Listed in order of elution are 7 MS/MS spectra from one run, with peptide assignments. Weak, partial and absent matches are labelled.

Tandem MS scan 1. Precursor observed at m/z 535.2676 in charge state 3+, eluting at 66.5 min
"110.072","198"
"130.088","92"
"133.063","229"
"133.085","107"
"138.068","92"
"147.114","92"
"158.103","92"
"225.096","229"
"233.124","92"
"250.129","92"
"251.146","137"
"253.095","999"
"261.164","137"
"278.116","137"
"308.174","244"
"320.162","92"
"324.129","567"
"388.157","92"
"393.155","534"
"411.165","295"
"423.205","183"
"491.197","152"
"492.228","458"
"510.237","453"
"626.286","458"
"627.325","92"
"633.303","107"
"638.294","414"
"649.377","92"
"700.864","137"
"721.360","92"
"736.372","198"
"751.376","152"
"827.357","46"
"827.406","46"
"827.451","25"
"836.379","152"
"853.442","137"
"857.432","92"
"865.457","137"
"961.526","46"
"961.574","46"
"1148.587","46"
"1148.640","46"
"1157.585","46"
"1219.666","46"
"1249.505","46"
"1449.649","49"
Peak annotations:
m/z 133.063: y(1)
m/z 626.286: y(6)
m/z 253.095: b(2)
m/z 324.129: b(3)
m/z 411.165: b(4)
m/z 510.237: b(5)
m/z 638.294: b(6)
m/z 751.376: b(7)
m/z 700.864: b(13)++
m/z 736.372: b(14)++
m/z 721.360: y(7)-H2O
m/z 836.379: y(8)-NH3
m/z 393.155: b(4)-H2O
m/z 492.228: b(5)-H2O
m/z 225.096: a(2)
m/z 308.174: int IGH
m/z 110.072: imm H
Best candidate: DHASVQLNIGHLDAN
Conf.: almost certain, 99%
Bond coverage: 9 of 14; Residues whose order the peaks leave open: D1-H2, N8-I9, G10-D13

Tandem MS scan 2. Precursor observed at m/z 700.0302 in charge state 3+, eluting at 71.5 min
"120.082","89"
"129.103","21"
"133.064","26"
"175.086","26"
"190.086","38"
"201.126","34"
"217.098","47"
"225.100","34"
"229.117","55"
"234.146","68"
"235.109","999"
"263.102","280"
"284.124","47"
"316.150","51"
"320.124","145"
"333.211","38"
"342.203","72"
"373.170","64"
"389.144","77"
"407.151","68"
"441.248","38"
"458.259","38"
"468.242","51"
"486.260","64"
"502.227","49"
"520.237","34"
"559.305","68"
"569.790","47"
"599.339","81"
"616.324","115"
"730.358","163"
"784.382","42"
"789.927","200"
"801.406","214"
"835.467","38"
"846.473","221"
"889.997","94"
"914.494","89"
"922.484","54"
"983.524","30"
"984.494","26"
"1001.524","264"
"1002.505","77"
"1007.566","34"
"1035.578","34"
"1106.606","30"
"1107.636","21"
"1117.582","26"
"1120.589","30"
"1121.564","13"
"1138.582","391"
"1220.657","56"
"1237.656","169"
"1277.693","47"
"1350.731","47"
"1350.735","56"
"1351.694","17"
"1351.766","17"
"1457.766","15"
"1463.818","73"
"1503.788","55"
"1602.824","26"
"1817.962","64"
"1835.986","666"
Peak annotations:
m/z 234.146: y(2)
m/z 333.211: y(3)
m/z 559.305: y(5)
m/z 616.324: y(6)
m/z 801.406: y(8)
m/z 914.494: y(9)
m/z 1001.524: y(10)
m/z 1138.582: y(11)
m/z 569.790: y(11)++
m/z 1237.656: y(12)
m/z 1350.735: y(13)
m/z 1463.818: y(14)
m/z 789.927: y(15)++
m/z 846.473: y(16)++
m/z 889.997: y(17)++
m/z 1835.986: y(18)
m/z 263.102: b(2)
m/z 320.124: b(3)
m/z 407.151: b(4)
m/z 520.237: b(5)
m/z 129.103: y(1)-H2O
m/z 784.382: y(8)-NH3
m/z 983.524: y(10)-H2O
m/z 984.494: y(10)-NH3
m/z 1120.589: y(11)-H2O
m/z 1121.564: y(11)-NH3
m/z 1817.962: y(18)-H2O
m/z 389.144: b(4)-H2O
m/z 502.227: b(5)-H2O
m/z 235.109: a(2)
m/z 229.117: int ID
m/z 284.124: int GPE
m/z 316.150: int SID
m/z 342.203: int IDI
m/z 373.170: int GSID
m/z 120.082: imm F
Best candidate: DFGSIDILVHSLANGPEVSK
Conf.: almost certain, 99%
Bond coverage: 15 of 19; Residues whose order the peaks leave open: D1-F2, A13-N14, P16-E17, S19-K20

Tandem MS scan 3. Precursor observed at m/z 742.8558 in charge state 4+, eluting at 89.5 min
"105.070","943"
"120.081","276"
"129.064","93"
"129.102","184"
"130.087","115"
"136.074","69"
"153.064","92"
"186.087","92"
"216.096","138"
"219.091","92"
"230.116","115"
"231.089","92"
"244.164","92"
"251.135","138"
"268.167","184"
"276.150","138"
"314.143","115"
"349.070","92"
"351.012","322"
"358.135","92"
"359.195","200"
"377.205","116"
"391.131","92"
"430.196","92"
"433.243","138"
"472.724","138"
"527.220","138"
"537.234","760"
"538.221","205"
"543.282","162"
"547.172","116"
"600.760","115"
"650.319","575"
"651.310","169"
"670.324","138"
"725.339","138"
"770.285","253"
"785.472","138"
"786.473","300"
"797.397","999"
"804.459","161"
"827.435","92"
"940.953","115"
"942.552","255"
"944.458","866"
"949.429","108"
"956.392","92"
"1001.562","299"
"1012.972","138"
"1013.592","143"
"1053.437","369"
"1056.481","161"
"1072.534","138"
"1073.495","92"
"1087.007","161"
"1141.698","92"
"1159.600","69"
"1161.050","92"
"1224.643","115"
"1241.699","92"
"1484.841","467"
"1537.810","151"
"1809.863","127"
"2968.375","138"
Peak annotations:
m/z 276.150: y(2)
m/z 377.205: y(3)
m/z 537.234: y(4)
m/z 650.319: y(5)
m/z 797.397: y(6)
m/z 944.458: y(7)
m/z 472.724: y(7)++
m/z 1072.534: y(8)
m/z 804.459: b(8)
m/z 1809.863: b(19)
m/z 1012.972: b(21)++
m/z 129.102: y(1)-H2O
m/z 130.087: y(1)-NH3
m/z 359.195: y(3)-H2O
m/z 786.473: b(8)-H2O
m/z 268.167: int PGI
m/z 391.131: int C[+57.0215]TE
m/z 120.081: imm F
Best candidate: KHTGPGILSM[+15.9949]ANAGANTN[+0.9840]GSQFFIC[+57.0215]TEK
Conf.: about even, 40%
Close rivals: KHTGPGILSM[+15.9949]ANAGANTNGSQ[+0.9840]FFIC[+57.0215]TEK - less likely, 25%; KHTGPGILSM[+15.9949]ANAGAN[+0.9840]TNGSQFFIC[+57.0215]TEK - less likely, 10%; KHTGPGILSM[+15.9949]AN[+0.9840]AGANTNGSQFFIC[+57.0215]TEK - less likely, 10%; other - less likely, 15%
The fragments leave the site open.

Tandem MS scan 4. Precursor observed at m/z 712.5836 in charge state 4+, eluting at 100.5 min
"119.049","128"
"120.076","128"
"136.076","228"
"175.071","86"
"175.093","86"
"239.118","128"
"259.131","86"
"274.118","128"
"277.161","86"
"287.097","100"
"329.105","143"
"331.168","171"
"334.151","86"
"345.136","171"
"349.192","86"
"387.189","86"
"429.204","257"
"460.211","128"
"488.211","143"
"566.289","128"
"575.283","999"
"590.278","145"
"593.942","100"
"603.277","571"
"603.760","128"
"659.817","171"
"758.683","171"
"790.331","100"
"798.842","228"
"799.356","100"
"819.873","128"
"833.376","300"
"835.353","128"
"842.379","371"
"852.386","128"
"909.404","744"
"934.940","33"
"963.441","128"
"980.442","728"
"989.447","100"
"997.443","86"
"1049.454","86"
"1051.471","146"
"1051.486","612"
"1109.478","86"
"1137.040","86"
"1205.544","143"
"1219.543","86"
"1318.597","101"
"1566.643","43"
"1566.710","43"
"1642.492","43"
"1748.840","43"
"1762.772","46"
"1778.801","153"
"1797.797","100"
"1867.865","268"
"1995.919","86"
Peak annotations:
m/z 349.192: y(2)
m/z 575.283: y(4)
m/z 852.386: y(6)
m/z 909.404: y(7)
m/z 980.442: y(8)
m/z 1051.486: y(9)
m/z 429.204: b(5)
m/z 1205.544: b(12)
m/z 603.277: b(12)++
m/z 1318.597: b(13)
m/z 659.817: b(13)++
m/z 798.842: b(15)++
m/z 842.379: b(16)++
m/z 1867.865: b(18)
m/z 1995.919: b(20)
m/z 460.211: y(3)-H2O
m/z 835.353: y(6)-NH3
m/z 790.331: b(15)-NH3++
m/z 833.376: b(16)-H2O++
m/z 1778.801: b(17)-H2O
m/z 989.447: b(20)-H2O++
m/z 387.189: int DSIA
m/z 136.076: imm Y
Best candidate: VGGTNHSHATQDLYDSIAAGNYPEW[+15.9949]K
Conf.: about even, 40%
Close rivals: other - about even, 60%

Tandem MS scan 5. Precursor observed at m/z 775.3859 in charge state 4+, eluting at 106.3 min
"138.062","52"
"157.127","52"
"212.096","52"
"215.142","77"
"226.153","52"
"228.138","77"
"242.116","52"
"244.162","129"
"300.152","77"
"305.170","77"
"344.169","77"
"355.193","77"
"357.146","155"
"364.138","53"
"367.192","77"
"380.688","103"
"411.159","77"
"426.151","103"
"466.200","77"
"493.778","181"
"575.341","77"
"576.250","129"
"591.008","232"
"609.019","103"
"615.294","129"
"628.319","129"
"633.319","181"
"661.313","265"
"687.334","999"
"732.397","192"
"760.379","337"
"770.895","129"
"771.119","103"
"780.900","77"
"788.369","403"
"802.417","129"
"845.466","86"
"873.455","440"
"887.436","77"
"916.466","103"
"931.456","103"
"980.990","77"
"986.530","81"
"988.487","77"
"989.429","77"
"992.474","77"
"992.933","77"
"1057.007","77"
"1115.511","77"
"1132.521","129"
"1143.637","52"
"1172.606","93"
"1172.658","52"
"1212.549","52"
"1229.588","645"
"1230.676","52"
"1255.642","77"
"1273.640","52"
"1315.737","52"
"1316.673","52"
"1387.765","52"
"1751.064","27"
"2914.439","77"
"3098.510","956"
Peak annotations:
m/z 992.474: y(19)++
m/z 1057.007: y(20)++
m/z 2914.439: y(27)
m/z 661.313: b(6)
m/z 760.379: b(7)
m/z 380.688: b(7)++
m/z 873.455: b(8)
m/z 986.530: b(9)
m/z 493.778: b(9)++
m/z 1172.606: b(11)
m/z 1273.640: b(12)
m/z 687.334: y(14)-H3PO4++
m/z 1255.642: b(12)-H2O
m/z 628.319: b(12)-H2O++
m/z 244.162: a(3)
m/z 845.466: a(8)
m/z 770.895: precursor-H2O++++
m/z 771.119: precursor-NH3++++
m/z 3098.510: precursor
m/z 242.116: int PGS
Best candidate: ALSDHHVILEGTLLKPNM[+15.9949]VT[+79.9663]PGSDSGSKV
Conf.: about even, 55%
Close rivals: ALSDHHVILEGTLLKPNM[+15.9949]VTPGSDSGS[+79.9663]KV - less likely, 10%; ALSDHHVILEGTLLKPNM[+15.9949]VTPGSDS[+79.9663]GSKV - less likely, 10%; ALSDHHVILEGTLLKPNM[+15.9949]VTPGS[+79.9663]DSGSKV - less likely, 10%; other - less likely, 15%
The fragments leave the site open.

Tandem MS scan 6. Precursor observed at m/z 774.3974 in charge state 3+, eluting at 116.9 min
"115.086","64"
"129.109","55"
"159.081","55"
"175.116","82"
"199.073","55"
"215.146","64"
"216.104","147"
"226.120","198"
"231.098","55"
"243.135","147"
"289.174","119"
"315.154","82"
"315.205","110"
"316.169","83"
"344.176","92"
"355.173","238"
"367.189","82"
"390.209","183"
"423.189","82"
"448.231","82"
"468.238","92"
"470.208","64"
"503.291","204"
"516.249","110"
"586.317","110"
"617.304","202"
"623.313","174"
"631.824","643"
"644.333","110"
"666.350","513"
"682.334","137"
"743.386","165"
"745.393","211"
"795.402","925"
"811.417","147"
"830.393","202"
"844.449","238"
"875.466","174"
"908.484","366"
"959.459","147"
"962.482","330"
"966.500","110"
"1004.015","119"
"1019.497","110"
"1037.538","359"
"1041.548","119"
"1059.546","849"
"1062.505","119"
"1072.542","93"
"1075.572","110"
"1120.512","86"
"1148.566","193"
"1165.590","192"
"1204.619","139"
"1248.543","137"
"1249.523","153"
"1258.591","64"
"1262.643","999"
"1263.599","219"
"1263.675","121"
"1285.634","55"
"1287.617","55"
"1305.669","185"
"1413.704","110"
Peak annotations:
m/z 175.116: y(1)
m/z 390.209: y(3)
m/z 503.291: y(4)
m/z 666.350: y(5)
m/z 795.402: y(6)
m/z 908.484: y(7)
m/z 1037.538: y(8)
m/z 1165.590: y(9)
m/z 1262.643: y(10)
m/z 631.824: y(10)++
m/z 1004.015: y(17)++
m/z 811.417: b(8)
m/z 1059.546: b(10)
m/z 1413.704: b(13)
m/z 966.500: b(17)++
m/z 1148.566: y(9)-NH3
m/z 623.313: y(10)-NH3++
m/z 199.073: b(2)-NH3
m/z 1041.548: b(10)-H2O
m/z 226.120: int PQ
m/z 243.135: int EI
m/z 423.189: int SSFT
m/z 516.249: int PPSSF
Best candidate: SQVKPPSSFTPQEIEYLTNR
Conf.: almost certain, 99%
Bond coverage: 11 of 19; Residues whose order the peaks leave open: S1-V3, K4-S8, F9-T10, T18-N19

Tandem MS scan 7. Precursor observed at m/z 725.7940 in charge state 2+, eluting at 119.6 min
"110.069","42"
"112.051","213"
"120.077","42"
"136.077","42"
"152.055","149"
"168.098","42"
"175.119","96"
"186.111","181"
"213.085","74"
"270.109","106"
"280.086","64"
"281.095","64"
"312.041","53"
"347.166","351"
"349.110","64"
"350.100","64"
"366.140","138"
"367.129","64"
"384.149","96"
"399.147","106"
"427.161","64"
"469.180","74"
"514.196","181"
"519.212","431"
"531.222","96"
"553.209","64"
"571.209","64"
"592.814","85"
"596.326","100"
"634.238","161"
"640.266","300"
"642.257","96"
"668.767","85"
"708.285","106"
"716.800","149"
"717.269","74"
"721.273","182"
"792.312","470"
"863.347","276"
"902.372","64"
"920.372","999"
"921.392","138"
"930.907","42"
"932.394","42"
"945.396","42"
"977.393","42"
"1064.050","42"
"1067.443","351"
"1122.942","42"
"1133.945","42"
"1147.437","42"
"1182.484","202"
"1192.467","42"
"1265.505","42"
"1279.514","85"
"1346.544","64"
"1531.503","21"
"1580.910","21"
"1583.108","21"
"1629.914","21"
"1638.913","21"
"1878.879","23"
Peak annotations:
m/z 175.119: y(1)
m/z 347.166: y(3)
m/z 519.212: y(5)
m/z 634.238: y(6)
m/z 721.273: y(7)
m/z 792.312: y(8)
m/z 863.347: y(9)
m/z 920.372: y(10)
m/z 1067.443: y(11)
m/z 1182.484: y(12)
m/z 1279.514: y(13)
m/z 640.266: y(13)++
m/z 668.767: y(14)++
m/z 384.149: b(4)
m/z 531.222: b(5)
m/z 902.372: y(10)-H2O
m/z 366.140: b(4)-H2O
m/z 367.129: b(4)-NH3
m/z 514.196: b(5)-NH3
m/z 571.209: b(6)-NH3
m/z 642.257: b(7)-NH3
m/z 716.800: precursor-H2O++
m/z 717.269: precursor-NH3++
m/z 213.085: int PD
m/z 270.109: int GPD
Best candidate: NGPDFGAASDGDGDR
Conf.: almost certain, 99%
Bond coverage: 12 of 14; Residues whose order the peaks leave open: G11-D12, G13-D14

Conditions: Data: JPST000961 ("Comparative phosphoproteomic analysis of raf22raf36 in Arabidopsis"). Species of origin: Arabidopsis thaliana. The study examines how the Raf-like kinases Raf36 and Raf22, which act downstream of SnRK2 kinases, shape abscisic acid (ABA) signalling in Arabidopsis. Phosphoproteomes of wild-type and raf22raf36-1 double mutant plants were compared to find proteins phosphorylated downstream of these kinases. The protease here was trypsin. The peptides were measured on TripleTOF 5600.